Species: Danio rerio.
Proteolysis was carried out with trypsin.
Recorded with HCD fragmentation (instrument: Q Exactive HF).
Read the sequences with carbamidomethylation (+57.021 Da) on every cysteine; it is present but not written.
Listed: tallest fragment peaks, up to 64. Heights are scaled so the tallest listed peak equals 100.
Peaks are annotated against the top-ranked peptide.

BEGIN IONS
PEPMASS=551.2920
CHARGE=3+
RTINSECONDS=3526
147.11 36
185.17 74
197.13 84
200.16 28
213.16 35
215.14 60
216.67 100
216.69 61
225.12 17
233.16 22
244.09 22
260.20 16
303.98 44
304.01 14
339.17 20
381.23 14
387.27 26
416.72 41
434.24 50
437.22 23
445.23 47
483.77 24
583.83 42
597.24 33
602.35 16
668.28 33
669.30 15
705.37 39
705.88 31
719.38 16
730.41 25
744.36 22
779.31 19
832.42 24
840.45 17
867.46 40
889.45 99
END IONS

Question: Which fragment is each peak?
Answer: {"y1+ +K": 147.11, "y2+ +L": 260.20, "y5+ +VNE": 602.35, "y6+ +Q": 730.41, "y7+ +H": 867.46, "y7++": 434.24, "y8++ +V": 483.77, "y10++ +SL": 583.83, "y12++ +NE": 705.37, "b2-H2O+": 225.12, "b3-H2O+": 339.17, "b6-NH3+": 669.30, "b13-H2O++": 744.36, "a2+": 215.14}

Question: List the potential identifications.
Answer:
- EINESLVHQVNELK (very high)

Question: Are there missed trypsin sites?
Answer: Missed cleavages: none.

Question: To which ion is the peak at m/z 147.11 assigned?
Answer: m/z 147.11 is assigned as y1+, that is, the last residue (K), charge 1+.

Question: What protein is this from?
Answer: Voltage-gated hydrogen channel 1 (hvcn1, Q6DHQ1), residues 198 to 211.

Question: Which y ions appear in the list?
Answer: y1, y2, y5, y6, y7, y8, y10 and y12.